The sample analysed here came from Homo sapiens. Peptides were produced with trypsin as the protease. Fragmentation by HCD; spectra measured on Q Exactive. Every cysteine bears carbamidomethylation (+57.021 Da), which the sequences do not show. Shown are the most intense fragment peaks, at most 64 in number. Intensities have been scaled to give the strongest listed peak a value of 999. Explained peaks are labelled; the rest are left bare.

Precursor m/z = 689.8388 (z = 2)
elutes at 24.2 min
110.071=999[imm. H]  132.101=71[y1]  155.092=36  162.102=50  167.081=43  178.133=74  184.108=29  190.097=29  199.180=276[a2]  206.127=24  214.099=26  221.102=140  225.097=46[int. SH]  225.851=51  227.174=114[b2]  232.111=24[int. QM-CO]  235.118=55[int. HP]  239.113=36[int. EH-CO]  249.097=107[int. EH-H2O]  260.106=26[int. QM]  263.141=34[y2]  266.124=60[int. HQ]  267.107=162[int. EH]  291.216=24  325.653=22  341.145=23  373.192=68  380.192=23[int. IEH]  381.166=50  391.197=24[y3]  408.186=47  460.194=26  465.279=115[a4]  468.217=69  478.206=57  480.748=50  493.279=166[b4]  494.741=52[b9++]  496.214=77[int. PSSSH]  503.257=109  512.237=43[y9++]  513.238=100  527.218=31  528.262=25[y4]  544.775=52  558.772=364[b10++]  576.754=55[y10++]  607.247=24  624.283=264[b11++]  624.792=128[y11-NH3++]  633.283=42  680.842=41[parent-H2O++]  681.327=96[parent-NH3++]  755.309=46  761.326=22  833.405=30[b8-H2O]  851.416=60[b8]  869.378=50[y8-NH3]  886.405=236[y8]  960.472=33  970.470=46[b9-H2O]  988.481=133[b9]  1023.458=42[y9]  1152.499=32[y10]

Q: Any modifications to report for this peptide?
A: No modification to report.

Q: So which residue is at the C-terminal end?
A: The residue is leucine or isoleucine (L/I).

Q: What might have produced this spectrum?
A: LIEHPSSSHQML (99%)

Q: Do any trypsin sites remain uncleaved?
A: No missed cleavages.

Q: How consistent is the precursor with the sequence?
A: Since the calculated m/z is 689.8428, the error works out to -5.8 ppm.

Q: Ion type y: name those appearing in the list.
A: y1, y2, y3, y4, y8, y9 and y10.